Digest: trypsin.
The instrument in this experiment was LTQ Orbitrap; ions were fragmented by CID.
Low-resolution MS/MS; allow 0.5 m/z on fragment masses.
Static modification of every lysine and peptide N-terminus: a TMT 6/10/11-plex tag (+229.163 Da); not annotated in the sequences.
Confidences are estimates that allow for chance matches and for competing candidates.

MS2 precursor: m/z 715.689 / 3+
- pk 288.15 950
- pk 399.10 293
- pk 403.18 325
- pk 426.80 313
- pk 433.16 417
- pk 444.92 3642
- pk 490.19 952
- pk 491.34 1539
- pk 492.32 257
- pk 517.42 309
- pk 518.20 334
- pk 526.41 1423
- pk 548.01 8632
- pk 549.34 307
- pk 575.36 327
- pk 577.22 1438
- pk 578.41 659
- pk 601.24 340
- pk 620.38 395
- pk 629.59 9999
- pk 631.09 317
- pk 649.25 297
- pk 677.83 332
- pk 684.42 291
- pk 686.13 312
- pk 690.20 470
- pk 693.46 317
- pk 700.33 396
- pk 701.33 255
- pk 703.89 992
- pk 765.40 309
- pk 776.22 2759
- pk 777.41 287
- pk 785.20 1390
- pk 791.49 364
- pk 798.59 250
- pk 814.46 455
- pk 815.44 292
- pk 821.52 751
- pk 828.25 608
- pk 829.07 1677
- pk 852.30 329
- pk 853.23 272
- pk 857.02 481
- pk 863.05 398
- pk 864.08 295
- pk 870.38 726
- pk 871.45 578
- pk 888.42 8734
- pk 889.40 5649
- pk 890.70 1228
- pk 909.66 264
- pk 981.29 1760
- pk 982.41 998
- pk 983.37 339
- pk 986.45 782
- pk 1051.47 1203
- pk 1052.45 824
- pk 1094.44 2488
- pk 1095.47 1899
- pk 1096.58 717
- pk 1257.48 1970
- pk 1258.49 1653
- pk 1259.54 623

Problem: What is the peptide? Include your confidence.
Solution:
1. MSSWMELYPTISSDIR (prob. 0.99)

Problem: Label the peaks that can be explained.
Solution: [(288.15, "y2"), (403.18, "y3"), (444.92, "y8++"), (490.19, "y4"), (491.34, "b6++"), (526.41, "y9++"), (548.01, "b7++"), (577.22, "y5"), (578.41, "y5 13C"), (629.59, "b8++"), (677.83, "b9++"), (703.89, "y12-H2O++"), (785.20, "b11++"), (791.49, "y7"), (852.30, "b5"), (870.38, "y8-H2O"), (888.42, "y8"), (889.40, "y8 13C"), (981.29, "b6"), (982.41, "b6 13C"), (1051.47, "y9"), (1052.45, "y9 13C"), (1094.44, "b7"), (1095.47, "b7 13C"), (1257.48, "b8"), (1258.49, "b8 13C")]